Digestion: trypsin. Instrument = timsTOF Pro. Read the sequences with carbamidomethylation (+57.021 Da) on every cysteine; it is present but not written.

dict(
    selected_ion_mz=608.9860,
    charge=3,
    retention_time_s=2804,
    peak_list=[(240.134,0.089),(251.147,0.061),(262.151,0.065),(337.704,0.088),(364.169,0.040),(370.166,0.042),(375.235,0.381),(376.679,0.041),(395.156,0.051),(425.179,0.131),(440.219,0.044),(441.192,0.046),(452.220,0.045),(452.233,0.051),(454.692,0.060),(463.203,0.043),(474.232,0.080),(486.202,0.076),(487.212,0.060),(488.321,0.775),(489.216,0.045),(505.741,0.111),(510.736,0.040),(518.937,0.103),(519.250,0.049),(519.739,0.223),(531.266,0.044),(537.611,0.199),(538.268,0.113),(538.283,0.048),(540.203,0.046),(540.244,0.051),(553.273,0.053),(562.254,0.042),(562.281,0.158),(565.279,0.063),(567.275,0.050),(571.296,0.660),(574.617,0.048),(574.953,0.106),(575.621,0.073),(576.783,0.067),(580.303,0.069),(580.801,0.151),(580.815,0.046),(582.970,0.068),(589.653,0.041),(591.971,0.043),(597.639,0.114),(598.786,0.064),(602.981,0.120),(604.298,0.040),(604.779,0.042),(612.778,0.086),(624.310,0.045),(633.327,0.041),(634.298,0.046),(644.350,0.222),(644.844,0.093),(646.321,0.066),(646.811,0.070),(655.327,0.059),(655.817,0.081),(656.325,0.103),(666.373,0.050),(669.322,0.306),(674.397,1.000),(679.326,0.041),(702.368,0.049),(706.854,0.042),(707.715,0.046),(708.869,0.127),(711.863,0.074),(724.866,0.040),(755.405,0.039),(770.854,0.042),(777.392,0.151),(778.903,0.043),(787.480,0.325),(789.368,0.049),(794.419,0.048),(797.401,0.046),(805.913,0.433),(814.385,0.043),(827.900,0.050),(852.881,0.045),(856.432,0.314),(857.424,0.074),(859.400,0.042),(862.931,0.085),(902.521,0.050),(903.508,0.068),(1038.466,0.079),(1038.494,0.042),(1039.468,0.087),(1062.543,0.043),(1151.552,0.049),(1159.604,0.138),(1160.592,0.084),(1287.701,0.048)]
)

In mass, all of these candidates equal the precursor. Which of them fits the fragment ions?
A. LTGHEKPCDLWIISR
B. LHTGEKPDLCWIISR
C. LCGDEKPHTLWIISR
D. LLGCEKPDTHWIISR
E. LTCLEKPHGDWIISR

It's A: LTGHEKPCDLWIISR.

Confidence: confident
Fragment ions:
- y2, 262.15
- y3, 375.24
- y4, 488.32
- y5, 674.40
- y5++, 337.70
- y6, 787.48
- y7, 902.52
- y8, 1062.54
- y9, 1159.60
- y9++, 580.30
- y10, 1287.70
- y10++, 644.35
- y11++, 708.87
- y12++, 777.39
- y13++, 805.91
- y13+++, 537.61
- y14++, 856.43
- b5, 538.27
- b9, 1038.47
- b9++, 519.74
- b10, 1151.55
- b11++, 669.32
- y9-H2O++, 571.30
- y13-NH3++, 797.40
- b9-H2O++, 510.74
- b10-H2O++, 567.28
- p-H2O+++, 602.98
- TGHE internal, 425.18
- PCDL internal, 486.20
- b9 13C, 1039.47